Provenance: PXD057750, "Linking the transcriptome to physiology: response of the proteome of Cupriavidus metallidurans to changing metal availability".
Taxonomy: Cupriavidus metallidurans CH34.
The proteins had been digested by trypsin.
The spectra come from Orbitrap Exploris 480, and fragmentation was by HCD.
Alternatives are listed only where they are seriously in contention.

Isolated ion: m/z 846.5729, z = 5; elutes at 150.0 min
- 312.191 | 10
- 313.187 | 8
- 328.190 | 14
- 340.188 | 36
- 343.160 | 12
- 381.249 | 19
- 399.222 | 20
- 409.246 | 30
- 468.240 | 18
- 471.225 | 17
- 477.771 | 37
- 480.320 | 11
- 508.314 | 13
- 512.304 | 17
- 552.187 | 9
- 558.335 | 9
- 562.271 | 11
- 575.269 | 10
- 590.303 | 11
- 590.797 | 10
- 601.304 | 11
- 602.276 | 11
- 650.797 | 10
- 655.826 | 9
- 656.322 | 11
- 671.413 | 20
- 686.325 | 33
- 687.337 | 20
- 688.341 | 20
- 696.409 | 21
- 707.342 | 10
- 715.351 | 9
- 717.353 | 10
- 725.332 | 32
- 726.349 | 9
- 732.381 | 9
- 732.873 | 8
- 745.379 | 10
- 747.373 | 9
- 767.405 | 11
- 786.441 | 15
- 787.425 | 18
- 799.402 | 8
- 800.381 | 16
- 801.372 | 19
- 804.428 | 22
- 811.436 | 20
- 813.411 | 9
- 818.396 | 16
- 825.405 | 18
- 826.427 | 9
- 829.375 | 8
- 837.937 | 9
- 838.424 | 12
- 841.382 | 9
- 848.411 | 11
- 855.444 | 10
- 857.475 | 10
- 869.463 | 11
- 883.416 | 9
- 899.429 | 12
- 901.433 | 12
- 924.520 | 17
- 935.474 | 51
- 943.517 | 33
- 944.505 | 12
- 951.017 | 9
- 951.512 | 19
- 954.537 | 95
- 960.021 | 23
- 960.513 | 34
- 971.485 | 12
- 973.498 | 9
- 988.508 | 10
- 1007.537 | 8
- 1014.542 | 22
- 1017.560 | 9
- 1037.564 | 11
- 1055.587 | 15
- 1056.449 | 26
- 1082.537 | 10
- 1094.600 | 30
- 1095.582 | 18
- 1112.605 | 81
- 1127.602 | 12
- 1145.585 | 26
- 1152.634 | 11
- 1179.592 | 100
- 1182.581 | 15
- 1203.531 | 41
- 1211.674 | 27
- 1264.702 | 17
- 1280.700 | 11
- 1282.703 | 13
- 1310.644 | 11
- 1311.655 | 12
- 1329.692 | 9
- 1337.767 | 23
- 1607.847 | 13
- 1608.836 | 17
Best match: ASDDYLNQGAGDQGLMFGYAC(+57.02)DETPELMPFPIYYSHR
Reliability: fairly confident, 90%
Close rivals: nothing close
Modifications: carbamidomethylation on C21
Mass error: -0.2 ppm
Share of listed intensity explained: 18%
Backbone bonds with an ion: 9 of 36
From protein: S-adenosylmethionine synthase (metK, Q1LS34)
Protein's organism: Cupriavidus metallidurans
Residues whose order the peaks leave open: A1-Y5, L6-T24, P25-L27, Y34-R37
Matched peaks:
  1179.592 y9
  935.474 y7
  725.332 y5
  825.405 y13++
  468.240 y7++
  838.424 y6
  1311.655 y10 iso1
  1310.644 y10
  590.303 y9++
  562.271 y4
  656.322 y10++ iso1
  1082.537 y8
  655.826 y10++
  552.187 b5
Probably co-isolated: VVEALTAQGFEIAVGTPADLGNLVR, charge 3, m/z 847.46; its peaks: b4 399.222, b5 512.304, y5 558.335, y7 786.441, y9 954.537, y10 1055.587, y11 1112.605, b11 1145.585, y12 1211.674, y13 1282.703